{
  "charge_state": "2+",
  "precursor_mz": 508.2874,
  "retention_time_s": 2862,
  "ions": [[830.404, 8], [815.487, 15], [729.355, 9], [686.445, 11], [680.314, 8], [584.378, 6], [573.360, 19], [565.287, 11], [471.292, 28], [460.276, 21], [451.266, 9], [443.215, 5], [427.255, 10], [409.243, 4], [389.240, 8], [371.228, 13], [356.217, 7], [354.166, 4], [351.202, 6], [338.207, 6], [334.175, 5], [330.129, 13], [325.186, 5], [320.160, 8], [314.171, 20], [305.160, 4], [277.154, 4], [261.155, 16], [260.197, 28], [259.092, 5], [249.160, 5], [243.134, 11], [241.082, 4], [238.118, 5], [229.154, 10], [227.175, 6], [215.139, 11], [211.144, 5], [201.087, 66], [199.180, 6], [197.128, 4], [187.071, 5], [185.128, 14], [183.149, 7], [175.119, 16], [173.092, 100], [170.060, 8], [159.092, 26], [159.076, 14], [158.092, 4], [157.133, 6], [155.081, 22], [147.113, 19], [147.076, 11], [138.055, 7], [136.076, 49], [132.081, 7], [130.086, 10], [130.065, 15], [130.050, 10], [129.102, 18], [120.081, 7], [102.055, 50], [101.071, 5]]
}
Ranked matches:
1. AEELLAELK - 99%
Modified residues: none
Precursor error: +0.5 ppm
Matched intensity: 50%
Bonds covered: 7 of 8
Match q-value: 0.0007
Measured neutral mass: 1014.560 Da
Peak assignments: 173.092 a2 | 201.087 b2 | 102.055 imm(E) | 260.197 y2 | 460.276 y4 | 314.171 int(LAE) | 147.113 y1 | 573.360 y5 | 129.102 y1-H2O | 815.487 y7 | 371.228 y3-H2O | 330.129 b3 | 686.445 y6 | 427.255 int(ELLA) | 130.086 y1-NH3 | 389.240 y3 | 356.217 int(ELL) | 338.207 int(ELL-H2O) | 443.215 b4

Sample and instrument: This one is from Synechococcus elongatus PCC 7942 = FACHB-805. The study examines how thylakoid membranes and photosynthetic complexes are formed in the cyanobacterium Synechococcus elongatus PCC 7942. Thylakoid biogenesis was modulated by light: cultures were grown 14 days under growth light or high light, then the high-light culture was moved to low light for 5 days. Thylakoid membrane proteomes were compared across these stages by label-free quantification. The sample: strain: PCC 7942; material: isolated thylakoid membranes; genotype: wild type; medium: BG11; treatment: growth light (40 µmol photons m-2 s-1); time: 14 days. Peptides were generated by digestion with trypsin. The mass spectrometer used for acquisition was Q Exactive.